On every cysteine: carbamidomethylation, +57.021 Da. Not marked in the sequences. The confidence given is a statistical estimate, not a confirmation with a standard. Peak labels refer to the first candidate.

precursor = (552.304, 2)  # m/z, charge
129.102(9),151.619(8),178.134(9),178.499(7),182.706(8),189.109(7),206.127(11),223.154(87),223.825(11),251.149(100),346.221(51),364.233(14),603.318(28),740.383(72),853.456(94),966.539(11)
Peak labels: a2 at 223.154, b2 at 251.149, b3-H2O at 346.221, b3 at 364.233, y5 at 603.318, y6 at 740.383, y7 at 853.456, y8 at 966.539
ID: HLLHSVNQR
Posterior probability: 0.99
Modified residues: none; Backbone bonds with an ion: 4 of 8; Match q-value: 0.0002; Protein's organism: Mus musculus; Stretches of unproven order: S5-R9

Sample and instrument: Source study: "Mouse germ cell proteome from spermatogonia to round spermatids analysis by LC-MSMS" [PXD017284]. The sample was taken from Mus musculus. Experimental condition: material: male germ cells; fraction: fraction 4. Digest: trypsin. The instrument in this experiment was Q Exactive HF; ions were fragmented by HCD.